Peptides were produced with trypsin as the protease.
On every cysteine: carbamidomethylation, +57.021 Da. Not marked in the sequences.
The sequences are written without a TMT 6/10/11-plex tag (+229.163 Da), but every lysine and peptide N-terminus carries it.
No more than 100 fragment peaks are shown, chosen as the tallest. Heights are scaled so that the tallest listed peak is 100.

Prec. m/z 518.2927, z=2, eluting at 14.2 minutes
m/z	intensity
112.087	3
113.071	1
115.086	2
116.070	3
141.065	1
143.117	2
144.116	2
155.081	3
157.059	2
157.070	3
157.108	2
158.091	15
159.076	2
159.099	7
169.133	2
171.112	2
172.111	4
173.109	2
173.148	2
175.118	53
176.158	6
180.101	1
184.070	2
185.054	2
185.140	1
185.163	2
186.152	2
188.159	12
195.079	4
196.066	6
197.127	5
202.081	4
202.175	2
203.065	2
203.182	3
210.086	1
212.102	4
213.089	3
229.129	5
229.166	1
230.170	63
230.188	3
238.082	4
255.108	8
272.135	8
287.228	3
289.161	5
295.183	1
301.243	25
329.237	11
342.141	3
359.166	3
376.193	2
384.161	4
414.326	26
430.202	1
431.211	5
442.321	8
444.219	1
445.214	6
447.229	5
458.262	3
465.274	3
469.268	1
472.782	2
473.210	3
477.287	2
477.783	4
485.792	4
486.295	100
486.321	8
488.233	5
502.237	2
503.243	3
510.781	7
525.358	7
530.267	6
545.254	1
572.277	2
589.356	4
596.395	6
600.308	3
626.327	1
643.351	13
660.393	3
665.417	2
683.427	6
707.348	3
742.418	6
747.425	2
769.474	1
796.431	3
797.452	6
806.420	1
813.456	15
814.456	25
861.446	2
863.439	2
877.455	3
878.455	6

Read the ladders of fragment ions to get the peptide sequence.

Precursor (2+) at m/z 518.2927: neutral mass 1034.571 Da.

y series | from C-terminus | start H2O + H+ (19.018):
y1 175.118: +156.100 = R
y2 289.161: +114.043 = N
y3 376.193: +87.032 = S
y4 447.229: +71.036 = A
y6 707.348: +260.119 = maybe L/I + M(+15.99), or P + Y; order not shown
From the last y ion to the whole peptide (MH+): 328.23 = V with the terminal +229.16

b ions, from the N-terminus, starting at a proton (1.007):
b1 329.237: +328.230 = V with the terminal +229.16
b2 442.321: +113.084 = L/I
b3 589.356: +147.035 = M(+15.99)
b4 660.393: +71.037 = A
b5 747.425: +87.032 = S
Beyond the last b ion, up to the whole peptide (MH+, less water): 270.14 = maybe N + R; order not shown

Assigned peptide VIM(+15.99)ASNR, theoretical mass 1034.575 Da. The ladders do not distinguish L from I.

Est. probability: 99%
Fragment matches: 112.087 imm(R-NH3) | 157.108 y1-H2O | 158.091 y1-NH3 | 175.118 y1 | 230.170 cleaved tag | 272.135 y2-NH3 | 289.161 y2 | 301.243 a1 | 329.237 b1 | 359.166 y3-NH3 | 376.193 y3 | 414.326 a2 | 430.202 y4-NH3 | 442.321 b2 | 447.229 y4 | 486.295 parent-CH4SO^2+ | 525.358 b3-CH4SO | 530.267 y5-CH4SO | 589.356 b3 | 596.395 b4-CH4SO | 643.351 y6-CH4SO | 660.393 b4 | 683.427 b5-CH4SO | 707.348 y6 | 747.425 b5